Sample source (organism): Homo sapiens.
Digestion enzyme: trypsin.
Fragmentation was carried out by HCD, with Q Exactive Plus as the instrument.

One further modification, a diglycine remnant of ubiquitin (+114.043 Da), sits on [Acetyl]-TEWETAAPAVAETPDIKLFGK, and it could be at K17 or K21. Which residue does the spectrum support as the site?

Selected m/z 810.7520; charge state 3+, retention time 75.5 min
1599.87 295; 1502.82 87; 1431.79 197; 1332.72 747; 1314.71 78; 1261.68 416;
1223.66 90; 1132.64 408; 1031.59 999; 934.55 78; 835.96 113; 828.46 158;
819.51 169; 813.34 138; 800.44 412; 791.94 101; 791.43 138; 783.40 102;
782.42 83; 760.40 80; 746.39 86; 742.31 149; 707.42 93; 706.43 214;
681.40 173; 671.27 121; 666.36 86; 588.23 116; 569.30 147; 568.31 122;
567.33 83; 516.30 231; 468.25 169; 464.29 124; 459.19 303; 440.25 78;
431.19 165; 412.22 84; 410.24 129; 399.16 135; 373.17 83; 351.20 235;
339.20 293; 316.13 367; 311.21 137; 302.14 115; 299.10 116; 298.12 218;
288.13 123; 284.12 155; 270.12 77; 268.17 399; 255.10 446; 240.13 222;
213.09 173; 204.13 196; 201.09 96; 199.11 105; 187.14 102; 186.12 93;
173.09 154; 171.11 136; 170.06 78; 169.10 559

The site that agrees with y2 at 204.13, y3 at 351.20 and y4 at 464.29 is K17 and not K21. [Acetyl]-TEWETAAPAVAETPDIK[GG]LFGK, with K17 as the site.

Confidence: good, 90%
Peak assignments: 1031.59: y8, 1332.72: y11, 169.10: AP internal, 255.10: b2-H2O, 1261.68: y10, 800.44: y14++, 1132.64: y9, 268.17: PAV internal, 316.13: EW internal, 459.19: b3, 1599.87: y14, 339.20: APAV internal, 351.20: y3, 516.30: y8++, 240.13: AAP internal, 298.12: EW-H2O internal, 706.43: y5, 1431.79: y12, 204.13: y2, 681.40: PDIK[GG]L internal, 213.09: PD internal, 819.51: y6, 468.25: PAVAE internal, 431.19: a3, 828.46: PDIK[GG]LF internal, 284.12: ETA-H2O internal, 173.09: TA internal, 742.31: b6-H2O, 569.30: PAVAET internal, 791.43: y14-H2O++, 813.34: b7-H2O, 171.11: AV internal, 464.29: y4, 288.13: EW-CO internal, 568.31: PDIK[GG] internal, 671.27: b5-H2O, 588.23: b4, 302.14: ETA internal, 835.96: y15++, 199.11: TP internal, 201.09: AE internal, 186.12: y2-H2O, 1502.82: y13, 373.17: ETAA internal, 934.55: y7, 1314.71: y11-H2O